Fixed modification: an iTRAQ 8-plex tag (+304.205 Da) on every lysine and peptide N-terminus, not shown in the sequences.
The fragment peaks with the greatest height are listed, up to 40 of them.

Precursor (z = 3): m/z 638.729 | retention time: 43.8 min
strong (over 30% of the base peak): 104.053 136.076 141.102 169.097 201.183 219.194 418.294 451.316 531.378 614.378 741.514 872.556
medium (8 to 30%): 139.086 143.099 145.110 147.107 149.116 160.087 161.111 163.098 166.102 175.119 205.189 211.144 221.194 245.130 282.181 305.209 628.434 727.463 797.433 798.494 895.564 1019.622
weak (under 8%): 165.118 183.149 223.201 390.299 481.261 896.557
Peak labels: 451.316 [y1+ +K] | 614.378 [y2+ +Y] | 727.463 [y3+ +L] | 798.494 [y4+ +A] | 418.294 [b1+ +I] | 531.378 [b2+ +L] | 628.434 [b3+ +P] | 741.514 [b4+ +I] | 872.556 [b5+ +M] | 1019.622 [b6+ +F] | 390.299 [a1+] | 141.102 [int. PA-CO] | 169.097 [int. PA] | 183.149 [int. LP-CO] | 211.144 [int. LP] | 245.130 [int. IM] | 282.181 [int. PAL] | 104.053 [imm(M)] | 136.076 [imm(Y)] | 305.209 [cleaved tag]
Best match: ILPIMFPALYK
Posterior probability: 0.99
Modifications: only the fixed ones
Share of listed intensity explained: 66%
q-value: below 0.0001
Taxon: Acanthochromis polyacanthus
Observed mass: 1913.165 Da
Stretches of unproven order: none

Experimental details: This one is from Acanthochromis polyacanthus. Recorded for this sample: material: whole brain; time: juvenile, 5 weeks old; extract: protein, tryptic peptides, SCX fractionated; mixed channels: control and elevated CO2 (short-term, long-term, inter-generational) for sensitive and tolerant parental phenotypes. Protease used: trypsin. Spectrometer: Q Exactive HF.